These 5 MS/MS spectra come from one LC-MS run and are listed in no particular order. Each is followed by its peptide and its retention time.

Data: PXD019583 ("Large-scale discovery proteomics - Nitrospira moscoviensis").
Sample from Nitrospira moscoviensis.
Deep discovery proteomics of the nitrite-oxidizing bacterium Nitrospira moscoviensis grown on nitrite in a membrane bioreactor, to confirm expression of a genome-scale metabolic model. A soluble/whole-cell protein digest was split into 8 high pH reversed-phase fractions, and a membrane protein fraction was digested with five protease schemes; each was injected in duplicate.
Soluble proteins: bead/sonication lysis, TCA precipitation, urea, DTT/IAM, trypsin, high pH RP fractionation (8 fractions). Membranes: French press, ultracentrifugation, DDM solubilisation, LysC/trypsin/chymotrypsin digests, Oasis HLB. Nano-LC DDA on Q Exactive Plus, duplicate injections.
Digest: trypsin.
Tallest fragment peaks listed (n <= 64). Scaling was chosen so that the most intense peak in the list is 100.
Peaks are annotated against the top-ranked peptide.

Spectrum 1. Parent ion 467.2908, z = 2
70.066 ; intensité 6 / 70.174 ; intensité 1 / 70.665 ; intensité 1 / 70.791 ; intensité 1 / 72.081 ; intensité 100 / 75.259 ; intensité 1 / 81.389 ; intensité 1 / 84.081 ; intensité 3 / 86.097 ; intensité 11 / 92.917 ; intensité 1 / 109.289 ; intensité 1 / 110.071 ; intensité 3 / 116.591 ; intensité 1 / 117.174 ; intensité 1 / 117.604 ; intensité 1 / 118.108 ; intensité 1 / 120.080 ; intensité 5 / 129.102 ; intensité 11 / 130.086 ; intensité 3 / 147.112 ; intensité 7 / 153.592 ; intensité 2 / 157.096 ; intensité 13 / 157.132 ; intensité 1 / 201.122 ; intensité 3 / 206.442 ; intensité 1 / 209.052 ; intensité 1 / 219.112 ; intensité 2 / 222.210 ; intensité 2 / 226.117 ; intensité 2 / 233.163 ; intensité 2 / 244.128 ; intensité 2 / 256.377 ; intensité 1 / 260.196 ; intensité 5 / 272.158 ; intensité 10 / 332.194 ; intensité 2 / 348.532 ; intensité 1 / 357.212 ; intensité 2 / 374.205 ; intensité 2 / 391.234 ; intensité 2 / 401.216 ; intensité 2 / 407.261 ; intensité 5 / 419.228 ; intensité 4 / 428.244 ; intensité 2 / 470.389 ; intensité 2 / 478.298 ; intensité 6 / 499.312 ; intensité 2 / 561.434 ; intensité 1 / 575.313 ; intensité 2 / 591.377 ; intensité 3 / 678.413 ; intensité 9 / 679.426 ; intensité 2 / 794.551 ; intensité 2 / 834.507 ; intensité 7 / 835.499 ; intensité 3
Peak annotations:
mz,ion
147.11,y_1 +K
260.20,y_2 +I
407.26,y_3 +F
478.30,y_4 +A
591.38,y_5 +L
678.41,y_6 +S
834.51,y_8 +GV
157.10,b_2 +VG
130.09,y_1-17
129.10,a_2
201.12,int. SL
219.11,int. AF
226.12,int. GVS-18
244.13,int. GVS
272.16,int. SLA
332.19,int. LAF
357.21,int. GVSL
419.23,int. SLAF
72.08,imm V
84.08,imm K-17
86.10,imm L/I
120.08,imm F
Ranked matches:
* VGVSLAFIK [99%]
Recorded at 61.7 min

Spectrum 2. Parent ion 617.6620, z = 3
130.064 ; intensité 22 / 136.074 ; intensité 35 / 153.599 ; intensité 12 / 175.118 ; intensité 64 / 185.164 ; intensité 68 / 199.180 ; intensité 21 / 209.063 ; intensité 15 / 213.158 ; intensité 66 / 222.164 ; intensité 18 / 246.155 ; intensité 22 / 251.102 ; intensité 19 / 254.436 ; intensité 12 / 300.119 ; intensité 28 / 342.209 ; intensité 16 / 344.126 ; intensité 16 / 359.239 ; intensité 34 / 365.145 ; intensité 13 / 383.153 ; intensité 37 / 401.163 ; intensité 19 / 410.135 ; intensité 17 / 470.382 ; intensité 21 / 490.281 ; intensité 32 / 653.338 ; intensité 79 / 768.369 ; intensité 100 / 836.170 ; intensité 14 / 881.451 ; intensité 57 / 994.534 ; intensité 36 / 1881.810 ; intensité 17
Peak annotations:
mz,ion
175.12,y_1 +R
246.16,y_2 +A
359.24,y_3 +L
490.28,y_4 +M
653.34,y_5 +Y
768.37,y_6 +D
881.45,y_7 +I
994.53,y_8 +L
213.16,b_2 +VI
342.21,y_3-17
185.16,a_2
300.12,int. PDS
344.13,int. MPD
401.16,int. PDST
410.14,int. DYM
136.07,imm Y
Ranked matches:
* VIMPDSTILIDYMLAR [99%]
Recorded at 103.1 min

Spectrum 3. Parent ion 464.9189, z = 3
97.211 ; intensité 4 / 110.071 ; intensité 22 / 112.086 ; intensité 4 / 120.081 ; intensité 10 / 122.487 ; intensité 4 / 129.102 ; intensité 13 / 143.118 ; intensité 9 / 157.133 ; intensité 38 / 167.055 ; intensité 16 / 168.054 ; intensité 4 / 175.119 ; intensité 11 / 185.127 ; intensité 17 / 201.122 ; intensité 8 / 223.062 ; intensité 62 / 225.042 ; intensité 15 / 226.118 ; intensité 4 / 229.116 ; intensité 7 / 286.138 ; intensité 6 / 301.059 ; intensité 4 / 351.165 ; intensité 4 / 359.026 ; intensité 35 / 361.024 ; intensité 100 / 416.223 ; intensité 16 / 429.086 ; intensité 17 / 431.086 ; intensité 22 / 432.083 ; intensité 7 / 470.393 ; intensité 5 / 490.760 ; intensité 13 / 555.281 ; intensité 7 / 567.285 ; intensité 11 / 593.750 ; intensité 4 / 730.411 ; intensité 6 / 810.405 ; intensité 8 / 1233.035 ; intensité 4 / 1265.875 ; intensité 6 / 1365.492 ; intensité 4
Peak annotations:
mz,ion
175.12,y_1 +R
567.29,y_5
810.41,y_7 +DK
490.76,y_9(2+) +GI
555.28,y_10(2+) +E
185.13,b_2 +AL
157.13,a_2
286.14,int. VEG
112.09,imm R-17
120.08,imm F
Ranked matches:
* ALVEGIDKTGFSR [99%]
Recorded at 43.8 min

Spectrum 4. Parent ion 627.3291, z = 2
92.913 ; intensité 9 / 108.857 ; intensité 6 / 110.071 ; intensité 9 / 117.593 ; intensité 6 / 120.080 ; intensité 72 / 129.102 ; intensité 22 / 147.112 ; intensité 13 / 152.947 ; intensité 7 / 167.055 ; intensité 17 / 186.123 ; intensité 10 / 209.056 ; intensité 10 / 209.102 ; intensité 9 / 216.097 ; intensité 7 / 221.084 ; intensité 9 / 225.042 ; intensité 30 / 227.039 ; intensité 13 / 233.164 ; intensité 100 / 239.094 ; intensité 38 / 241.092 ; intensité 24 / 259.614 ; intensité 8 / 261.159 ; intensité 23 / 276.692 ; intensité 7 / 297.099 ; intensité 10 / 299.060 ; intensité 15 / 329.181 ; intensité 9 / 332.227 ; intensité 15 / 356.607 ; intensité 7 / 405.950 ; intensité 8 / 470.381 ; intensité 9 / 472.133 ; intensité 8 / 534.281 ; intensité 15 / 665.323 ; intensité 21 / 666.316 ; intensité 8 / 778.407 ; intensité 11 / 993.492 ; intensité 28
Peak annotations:
mz,ion
147.11,y_1 +K
332.23,y_3 +GK
534.28,y_5 +SD
665.32,y_6 +M
778.41,y_7 +L
993.49,y_9 +NT
261.16,b_2 +FI
129.10,y_1-18
233.16,a_2
186.12,int. GK
216.10,int. NT
329.18,int. INT
120.08,imm F
Ranked matches:
* FINTLMSDGKK [99%]
Recorded at 33.0 min

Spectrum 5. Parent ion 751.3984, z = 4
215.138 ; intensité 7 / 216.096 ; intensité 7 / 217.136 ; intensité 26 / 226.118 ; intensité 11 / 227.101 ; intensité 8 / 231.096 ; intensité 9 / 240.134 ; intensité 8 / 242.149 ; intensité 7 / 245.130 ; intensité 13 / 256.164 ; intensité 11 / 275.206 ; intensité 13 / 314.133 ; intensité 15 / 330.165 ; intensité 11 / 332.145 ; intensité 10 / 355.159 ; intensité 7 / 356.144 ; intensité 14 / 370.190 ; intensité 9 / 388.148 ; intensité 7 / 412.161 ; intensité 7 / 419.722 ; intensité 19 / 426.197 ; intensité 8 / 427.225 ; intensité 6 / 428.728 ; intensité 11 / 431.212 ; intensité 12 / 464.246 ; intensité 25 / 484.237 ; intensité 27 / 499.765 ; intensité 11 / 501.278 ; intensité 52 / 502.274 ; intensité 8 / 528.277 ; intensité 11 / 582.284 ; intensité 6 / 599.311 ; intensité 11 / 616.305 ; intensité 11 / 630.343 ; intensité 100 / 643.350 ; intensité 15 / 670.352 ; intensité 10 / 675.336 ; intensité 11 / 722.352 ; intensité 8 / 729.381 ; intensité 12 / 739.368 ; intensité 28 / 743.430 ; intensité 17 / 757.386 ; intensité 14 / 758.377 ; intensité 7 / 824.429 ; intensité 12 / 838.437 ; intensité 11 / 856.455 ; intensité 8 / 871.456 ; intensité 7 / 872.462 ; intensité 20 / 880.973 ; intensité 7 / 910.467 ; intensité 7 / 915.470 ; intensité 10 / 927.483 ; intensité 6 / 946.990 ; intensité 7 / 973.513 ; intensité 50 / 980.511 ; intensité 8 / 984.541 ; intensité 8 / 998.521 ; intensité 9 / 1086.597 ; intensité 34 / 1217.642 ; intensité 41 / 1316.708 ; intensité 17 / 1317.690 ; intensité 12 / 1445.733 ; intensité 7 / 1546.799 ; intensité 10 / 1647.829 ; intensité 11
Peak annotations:
mz,ion
275.21,y_2 +KK
630.34,y_5 +PEE
743.43,y_6 +I
872.46,y_7 +E
973.51,y_8 +T
1086.60,y_9 +I
1217.64,y_10 +M
1316.71,y_11 +V
1445.73,y_12 +E
1546.80,y_13 +T
1647.83,y_14 +T
824.43,y_14(2+)
880.97,y_15(2+) +L
528.28,b_5
599.31,b_6 +A
670.35,b_7 +A
757.39,b_8 +S
856.46,b_9 +V
927.48,b_10 +A
998.52,b_11 +A
582.28,b_6-17
739.37,b_8-18
838.44,b_9-18
910.47,b_10-17
980.51,b_11-18
215.14,int. LT
217.14,int. LM-28
227.10,int. PE
231.10,int. TE
242.15,int. LQ
245.13,int. LM
256.16,int. AAL
314.13,int. TTE-18
330.17,int. TEV
332.15,int. TTE
356.14,int. PEE
427.23,int. ALQN
431.21,int. TTEV
484.24,int. PEEK
Ranked matches:
* TALQNAASVAALMLTTEVMITEIPEEKK [99%]
Probable co-eluting peptide: LVSPEIEQLLSQWIDPATGR, 3+, precursor 751.40. Ions: y_5 501.28, y_6 616.31, y_7 729.38, y_8 915.47
Recorded at 104.9 min